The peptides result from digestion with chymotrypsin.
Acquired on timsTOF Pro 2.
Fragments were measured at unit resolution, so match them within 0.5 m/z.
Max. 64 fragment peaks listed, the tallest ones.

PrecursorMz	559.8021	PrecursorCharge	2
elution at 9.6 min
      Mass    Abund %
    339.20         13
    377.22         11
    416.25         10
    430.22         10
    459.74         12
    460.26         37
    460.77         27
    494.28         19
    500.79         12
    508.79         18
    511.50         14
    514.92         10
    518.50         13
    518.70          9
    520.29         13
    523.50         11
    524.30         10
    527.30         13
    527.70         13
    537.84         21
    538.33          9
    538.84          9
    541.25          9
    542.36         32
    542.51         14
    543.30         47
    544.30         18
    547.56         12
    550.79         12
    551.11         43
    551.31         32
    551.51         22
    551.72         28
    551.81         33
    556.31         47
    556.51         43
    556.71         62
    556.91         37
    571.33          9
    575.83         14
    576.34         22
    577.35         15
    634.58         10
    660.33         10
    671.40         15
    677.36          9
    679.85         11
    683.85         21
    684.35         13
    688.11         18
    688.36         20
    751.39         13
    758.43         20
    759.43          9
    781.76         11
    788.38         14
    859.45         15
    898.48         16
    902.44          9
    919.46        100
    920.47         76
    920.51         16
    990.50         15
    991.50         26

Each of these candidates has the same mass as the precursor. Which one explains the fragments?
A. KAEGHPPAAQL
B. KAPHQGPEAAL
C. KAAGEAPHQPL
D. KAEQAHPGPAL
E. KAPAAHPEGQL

Answer: E

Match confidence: high
What each peak is:
- y5, 543.30
- y7, 751.39
- y9, 919.46
- y9²⁺, 460.26
- y10, 990.50
- b6, 576.34
- b9, 859.45
- parent-H2O²⁺, 551.11
- y5 13C, 544.30